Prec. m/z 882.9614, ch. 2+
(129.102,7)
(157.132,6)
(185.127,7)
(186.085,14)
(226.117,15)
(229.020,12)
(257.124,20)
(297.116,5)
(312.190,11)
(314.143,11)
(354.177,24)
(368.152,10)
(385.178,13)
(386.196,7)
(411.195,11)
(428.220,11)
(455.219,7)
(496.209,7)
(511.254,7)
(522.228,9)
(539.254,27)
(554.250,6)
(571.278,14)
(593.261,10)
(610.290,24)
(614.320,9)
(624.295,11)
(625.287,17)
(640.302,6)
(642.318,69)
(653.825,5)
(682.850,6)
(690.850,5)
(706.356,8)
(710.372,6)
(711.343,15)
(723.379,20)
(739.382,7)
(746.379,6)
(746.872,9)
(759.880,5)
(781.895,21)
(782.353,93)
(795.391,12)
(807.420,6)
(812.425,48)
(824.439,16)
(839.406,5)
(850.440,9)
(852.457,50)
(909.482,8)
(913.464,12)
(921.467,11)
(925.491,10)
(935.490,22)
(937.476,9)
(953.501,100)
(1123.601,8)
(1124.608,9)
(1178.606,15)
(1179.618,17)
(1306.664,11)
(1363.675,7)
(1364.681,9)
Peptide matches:
  KEQGQAPITPQQGQALA (99%)
Elemental formula: C75H125N23O26
Theoretical neutral mass: 1763.9166 Da
Precursor mass error: -4.7 ppm
Explained intensity: 67%
Bonds covered: 11 of 16
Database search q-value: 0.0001
Protein's organism: Homo sapiens
Order taken from the database: K1-Q3, G4-Q5, P10-Q11, L16-A17
Peak assignments: 812.425 -> y8, 913.464 -> y9 +T, 1123.601 -> y11 +PI, 386.196 -> b3 +KEQ, 571.278 -> b5 +GQ, 642.318 -> b6 +A, 739.382 -> b7 +P, 852.457 -> b8 +I, 953.501 -> b9 +T, 1178.606 -> b11 +PQ, 1306.664 -> b12 +Q, 653.825 -> b12 2+, 1363.675 -> b13 +G, 746.379 -> b14 2+ +Q, 781.895 -> b15 2+ +A, 185.127 -> y2-H2O, 795.391 -> y8-NH3, 554.250 -> b5-NH3, 624.295 -> b6-H2O, 625.287 -> b6-NH3, 935.490 -> b9-H2O, 614.320 -> a6, 186.085 -> internal QG, 226.117 -> internal PQ, 257.124 -> internal QQ, 312.190 -> internal PIT, 314.143 -> internal QGQ, 354.177 -> internal PQQ, 385.178 -> internal QGQA, 411.195 -> internal PQQG, 455.219 -> internal TPQQ, 539.254 -> internal PQQGQ, 610.290 -> internal PQQGQA, 1124.608 -> y11 M+1, 1179.618 -> b11 M+1, 1364.681 -> b13 M+1

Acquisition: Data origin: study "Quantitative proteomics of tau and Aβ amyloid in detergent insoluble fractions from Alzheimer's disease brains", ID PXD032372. Sample species: Homo sapiens. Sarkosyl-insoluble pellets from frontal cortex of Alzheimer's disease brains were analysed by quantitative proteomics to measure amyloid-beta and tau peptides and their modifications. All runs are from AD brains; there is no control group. Sample details: material: frontal cortex; clinical group: Alzheimer's disease. The digest was prepared with Lys-N. Note that the data were acquired on Orbitrap Eclipse with HCD fragmentation.